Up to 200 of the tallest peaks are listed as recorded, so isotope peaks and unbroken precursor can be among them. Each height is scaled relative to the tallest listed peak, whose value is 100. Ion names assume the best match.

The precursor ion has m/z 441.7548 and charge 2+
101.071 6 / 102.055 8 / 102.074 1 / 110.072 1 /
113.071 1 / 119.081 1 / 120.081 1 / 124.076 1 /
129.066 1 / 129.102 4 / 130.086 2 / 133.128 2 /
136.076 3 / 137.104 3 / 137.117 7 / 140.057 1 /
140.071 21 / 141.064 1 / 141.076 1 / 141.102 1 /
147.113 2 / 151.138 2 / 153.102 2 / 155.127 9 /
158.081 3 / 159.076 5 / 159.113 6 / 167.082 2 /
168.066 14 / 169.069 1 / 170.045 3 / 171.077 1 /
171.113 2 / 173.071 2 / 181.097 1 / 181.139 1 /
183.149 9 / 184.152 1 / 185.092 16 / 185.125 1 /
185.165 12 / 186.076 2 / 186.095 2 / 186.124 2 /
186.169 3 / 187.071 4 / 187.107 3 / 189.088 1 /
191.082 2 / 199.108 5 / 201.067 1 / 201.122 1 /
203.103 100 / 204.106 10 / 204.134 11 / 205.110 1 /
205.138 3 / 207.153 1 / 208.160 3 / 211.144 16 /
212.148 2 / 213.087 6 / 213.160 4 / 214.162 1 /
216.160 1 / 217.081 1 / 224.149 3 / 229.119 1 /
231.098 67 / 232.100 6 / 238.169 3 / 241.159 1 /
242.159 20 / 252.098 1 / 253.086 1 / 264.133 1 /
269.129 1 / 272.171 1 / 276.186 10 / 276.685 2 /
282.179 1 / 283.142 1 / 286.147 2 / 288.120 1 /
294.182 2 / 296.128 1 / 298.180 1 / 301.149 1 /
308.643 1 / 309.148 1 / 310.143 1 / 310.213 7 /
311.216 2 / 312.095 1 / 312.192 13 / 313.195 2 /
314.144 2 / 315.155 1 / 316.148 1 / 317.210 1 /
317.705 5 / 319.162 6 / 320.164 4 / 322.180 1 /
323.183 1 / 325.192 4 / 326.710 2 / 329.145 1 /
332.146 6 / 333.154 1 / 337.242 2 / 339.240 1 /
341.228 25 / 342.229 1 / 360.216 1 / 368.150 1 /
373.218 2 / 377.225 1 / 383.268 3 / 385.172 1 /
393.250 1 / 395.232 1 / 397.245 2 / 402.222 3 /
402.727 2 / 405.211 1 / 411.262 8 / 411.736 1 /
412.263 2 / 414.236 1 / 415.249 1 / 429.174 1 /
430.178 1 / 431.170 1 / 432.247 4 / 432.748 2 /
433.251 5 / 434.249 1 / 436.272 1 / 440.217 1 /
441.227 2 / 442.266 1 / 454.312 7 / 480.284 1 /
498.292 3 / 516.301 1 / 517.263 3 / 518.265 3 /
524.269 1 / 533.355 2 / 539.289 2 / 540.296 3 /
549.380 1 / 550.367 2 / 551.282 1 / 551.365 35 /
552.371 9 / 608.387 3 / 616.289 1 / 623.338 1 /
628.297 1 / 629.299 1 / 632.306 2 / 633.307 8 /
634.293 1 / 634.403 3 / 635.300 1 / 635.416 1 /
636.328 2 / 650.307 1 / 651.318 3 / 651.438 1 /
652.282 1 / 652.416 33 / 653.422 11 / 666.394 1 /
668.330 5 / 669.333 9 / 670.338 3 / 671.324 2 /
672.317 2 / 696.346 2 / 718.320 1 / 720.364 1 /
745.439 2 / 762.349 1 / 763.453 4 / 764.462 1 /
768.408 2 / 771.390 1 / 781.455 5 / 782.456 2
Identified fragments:
imm E	102.055
y1-H2O	137.117
y1	155.127
int(VS-CO)	159.113
int(TP-CO)	171.113
int(TP-H2O)	181.097
int(PI-CO)	183.149
int(PI-CO) 13C	184.152
int(IV-CO)	185.165
int(VS)	187.107
int(TP)	199.108
a2	203.103
a2 13C	204.106
a2 13C2	205.110
int(PI)	211.144
int(PI) 13C	212.148
b2-H2O	213.087
int(IV)	213.160
int(IV) 13C	214.162
y2-H2O	224.149
b2	231.098
b2 13C	232.100
y2	242.159
y5++	276.186
y5++ 13C	276.685
int(TPI-H2O)	294.182
int(PIV)	310.213
int(PIV) 13C	311.216
int(TPI)	312.192
int(TPI) 13C	313.195
y6-H2O++	317.705
y6++	326.710
b3	332.146
y3	341.228
y3 13C	342.229
int(PIVS)	397.245
int(TPIV)	411.262
int(TPIV) 13C	412.263
y4	454.312
b5-H2O	524.269
y5-H2O	533.355
y5	551.365
y5 13C	552.371
b6-H2O	623.338
y6-H2O	634.403
y6	652.416
y6 13C	653.422
y7	781.455
y7 13C	782.456
Proposed peptide: TETPIVSK(+8), 0.99
PTMs: a heavy SILAC label on K8
Molecular formula: C32[13C]6H67N7[15N]2O14
Calculated mass: 881.4949 Da
Precursor mass error: +0.1 ppm
Matched intensity: 61%
Bond coverage: 7 of 7
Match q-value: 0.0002
Protein match: Vesicle-associated membrane protein-associated protein B/C (VAPB, O95292)
Organism: Homo sapiens

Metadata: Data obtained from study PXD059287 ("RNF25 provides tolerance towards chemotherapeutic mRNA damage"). Sample species: Homo sapiens. Sample details: strain: HAP1; material: cells; dose: 5 µM; time: 4 hours; extract: diGly (ubiquitin remnant) peptide enrichment. Proteins were digested with trypsin. Fragment spectra were generated by HCD and measured on Q Exactive Plus.